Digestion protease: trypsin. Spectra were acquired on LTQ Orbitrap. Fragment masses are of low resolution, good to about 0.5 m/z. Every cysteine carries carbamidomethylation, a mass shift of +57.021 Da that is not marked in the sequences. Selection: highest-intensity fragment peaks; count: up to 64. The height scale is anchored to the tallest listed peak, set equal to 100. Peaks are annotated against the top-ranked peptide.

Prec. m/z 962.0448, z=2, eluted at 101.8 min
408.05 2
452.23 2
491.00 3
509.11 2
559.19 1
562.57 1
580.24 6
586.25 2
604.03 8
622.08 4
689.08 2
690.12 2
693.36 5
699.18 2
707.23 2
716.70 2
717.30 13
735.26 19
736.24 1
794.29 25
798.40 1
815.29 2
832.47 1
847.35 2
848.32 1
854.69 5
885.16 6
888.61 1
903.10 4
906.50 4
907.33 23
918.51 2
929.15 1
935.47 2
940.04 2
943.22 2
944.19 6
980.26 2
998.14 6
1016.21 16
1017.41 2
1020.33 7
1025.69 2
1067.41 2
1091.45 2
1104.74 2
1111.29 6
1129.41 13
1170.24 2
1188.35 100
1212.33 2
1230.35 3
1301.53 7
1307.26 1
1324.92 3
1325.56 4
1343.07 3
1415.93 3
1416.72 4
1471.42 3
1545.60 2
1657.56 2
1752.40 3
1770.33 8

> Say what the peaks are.
y5 = 580.24 | y6 +I = 693.36 | y7 +T = 794.29 | y8 +I = 907.33 | y9 +I = 1020.33 | y11 +PA = 1188.35 | y12 +L = 1301.53 | y13 +D = 1416.72 | y14 +E = 1545.60 | y15 2+ +Y = 854.69 | b5 = 622.08 | b6 +L = 735.26 | b8 +PA = 903.10 | b9 +I = 1016.21 | b10 +I = 1129.41 | b11 +T = 1230.35 | b13 +IQ = 1471.42 | b5-H2O = 604.03 | b6-H2O = 717.30 | b8-H2O = 885.16 | b9-H2O = 998.14 | b10-H2O = 1111.29 | b11-H2O = 1212.33 | b12-H2O = 1325.56 | b6 isotope = 736.24 | b9 isotope = 1017.41

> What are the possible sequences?
ITYEDLPAIITIQDAIK(+6)
Posterior probability: 99%

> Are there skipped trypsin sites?
None.

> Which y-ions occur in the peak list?
y5, y6, y7, y8, y9, y11, y12, y13, y14 and y15.